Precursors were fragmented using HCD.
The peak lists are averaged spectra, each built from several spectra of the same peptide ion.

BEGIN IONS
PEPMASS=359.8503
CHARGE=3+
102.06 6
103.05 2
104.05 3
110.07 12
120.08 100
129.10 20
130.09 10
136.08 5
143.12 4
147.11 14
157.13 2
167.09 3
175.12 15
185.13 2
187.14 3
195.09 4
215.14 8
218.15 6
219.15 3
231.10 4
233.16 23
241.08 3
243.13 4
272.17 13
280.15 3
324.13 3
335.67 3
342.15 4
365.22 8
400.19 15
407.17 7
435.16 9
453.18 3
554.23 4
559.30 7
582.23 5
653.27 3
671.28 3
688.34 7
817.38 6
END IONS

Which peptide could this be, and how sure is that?
FIEEGHFAK
Conf.: confident

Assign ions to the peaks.
147.11 is y1+ +K, 218.15 is y2+ +A, 365.22 is y3+ +F, 559.30 is y5+ +GH, 280.15 is y5++, 688.34 is y6+ +E, 817.38 is y7+ +E, 129.10 is y1-H2O+, 130.09 is y1-NH3+, 335.67 is y6-H2O++, 400.19 is y7-H2O++, 233.16 is a2+, 167.09 is int. GH-CO, 195.09 is int. GH, 215.14 is int. IE-CO, 243.13 is int. IE, 324.13 is int. EGH, 342.15 is int. GHF, 453.18 is int. EEGH, 102.06 is immonium E, 110.07 is immonium H, 120.08 is immonium F